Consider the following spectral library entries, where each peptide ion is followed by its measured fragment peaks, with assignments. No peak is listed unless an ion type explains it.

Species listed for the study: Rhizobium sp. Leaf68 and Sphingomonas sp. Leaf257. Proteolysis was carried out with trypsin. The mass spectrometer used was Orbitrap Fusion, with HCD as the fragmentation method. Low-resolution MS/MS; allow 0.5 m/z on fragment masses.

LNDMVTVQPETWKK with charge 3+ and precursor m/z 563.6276
129.1 ... 14% <y1-H2O>
147.1 ... 10% <y1>
200.2 ... 6% <a2>
211.1 ... 11% <b2-NH3>
228.1 ... 24% <b2>
275.2 ... 6% <y2>
315.2 ... 5% <a3>
326.2 ... 9% <b3-NH3>
343.2 ... 20% <b3>
346.1 ... 7% <y5++>
394.9 ... 18% <y6++>
457.1 ... 5% <b4-NH3>
461.3 ... 9% <y3>
474.2 ... 5% <b4>
508.4 ... 6% <y8++>
558.9 ... 22% <y9++>
573.3 ... 6% <b5>
608.4 ... 18% <y10++>
656.3 ... 12% <b6-H2O>
674.2 ... 11% <y11++>
691.4 ... 8% <y5>
731.6 ... 9% <y12++>
788.5 ... 100% <y6>
789.4 ... 37% <y6 isotope>
899.5 ... 20% <y7-NH3>
900.4 ... 11% <y7-NH3 isotope>
916.5 ... 13% <y7>
1015.6 ... 15% <y8>
1016.6 ... 5% <y8 isotope>
1116.7 ... 11% <y9>
1117.7 ... 6% <y9 isotope>
Conf.: 0.99

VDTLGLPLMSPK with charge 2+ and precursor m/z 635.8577
129.1 ... 12% <y1-H2O>
147.1 ... 12% <y1>
187.1 ... 43% <a2>
215.1 ... 51% <b2>
226.1 ... 25% <y2-H2O>
244.2 ... 20% <y2>
298.2 ... 37% <b3-H2O>
316.1 ... 38% <b3>
331.2 ... 29% <y3>
411.2 ... 16% <b4-H2O>
429.2 ... 13% <b4>
486.2 ... 10% <b5>
581.4 ... 15% <b6-H2O>
672.4 ... 96% <y6>
673.4 ... 23% <y6 isotope>
785.5 ... 22% <y7>
842.5 ... 100% <y8>
843.5 ... 20% <y8 isotope>
955.5 ... 17% <y9>
Conf.: 0.99

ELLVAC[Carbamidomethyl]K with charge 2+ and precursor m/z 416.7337
129.1 ... 14% <y1-H2O>
147.2 ... 23% <y1>
215.1 ... 62% <a2>
225.1 ... 11% <b2-H2O>
239.2 ... 2% <y4++>
243.1 ... 14% <b2>
289.1 ... 9% <y2-H2O>
307.2 ... 53% <y2>
338.2 ... 12% <b3-H2O>
378.2 ... 100% <y3>
379.2 ... 6% <y3 isotope>
477.3 ... 64% <y4>
478.2 ... 4% <y4 isotope>
590.3 ... 34% <y5>
591.3 ... 3% <y5 isotope>
Conf.: 0.99

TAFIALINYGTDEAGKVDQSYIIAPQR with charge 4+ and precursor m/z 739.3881
120.1 ... 33% <immonium F>
136.1 ... 84% <immonium Y>
145.1 ... 16% <a2>
157.1 ... 7% <y1-H2O>
173.1 ... 22% <b2>
175.1 ... 8% <y1>
320.1 ... 27% <b3>
383.3 ... 10% <y3-NH3>
400.3 ... 65% <y3>
401.2 ... 12% <y3 isotope>
433.2 ... 8% <b4>
471.3 ... 69% <y4>
472.3 ... 16% <y4 isotope>
504.3 ... 25% <b5>
505.3 ... 7% <b5 isotope>
584.4 ... 100% <y5>
585.4 ... 27% <y5 isotope>
599.5 ... 16% <b6-H2O>
600.5 ... 7% <b6-H2O isotope>
617.4 ... 24% <b6>
618.4 ... 10% <b6 isotope>
697.5 ... 58% <y6>
698.5 ... 25% <y6 isotope>
730.5 ... 14% <b7>
773.6 ... 9% <y14++>
860.6 ... 11% <y7>
895.6 ... 10% <y16++>
945.7 ... 46% <y17++>
974.7 ... 17% <y18++>
1057.6 ... 9% <y9-H2O>
Conf.: 0.99

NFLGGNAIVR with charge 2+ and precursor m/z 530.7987
120.2 ... 19% <immonium F>
175.1 ... 12% <y1>
234.2 ... 70% <a2>
245.1 ... 3% <b2-NH3>
262.2 ... 25% <b2>
274.2 ... 3% <y2>
357.2 ... 8% <b3-H2O>
375.2 ... 19% <b3>
376.2 ... 2% <b3 isotope>
387.3 ... 3% <y3>
458.3 ... 3% <y4>
572.4 ... 3% <y5>
629.4 ... 12% <y6>
630.4 ... 2% <y6 isotope>
669.4 ... 3% <y7-NH3>
686.4 ... 100% <y7>
687.4 ... 16% <y7 isotope>
799.5 ... 66% <y8>
800.5 ... 14% <y8 isotope>
Conf.: 0.99

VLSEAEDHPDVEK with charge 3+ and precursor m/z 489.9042
129.1 ... 45% <y1-H2O>
147.1 ... 25% <y1>
185.2 ... 100% <a2>
213.1 ... 24% <b2>
276.1 ... 11% <y2>
372.7 ... 12% <b7++>
375.2 ... 19% <y3>
441.2 ... 9% <b8++>
520.3 ... 48% <y9++>
587.3 ... 59% <y5>
628.5 ... 67% <y11++>
684.8 ... 10% <y12++>
724.3 ... 26% <y6>
839.4 ... 18% <y7>
968.5 ... 12% <y8>
1039.5 ... 20% <y9>
Conf.: 0.99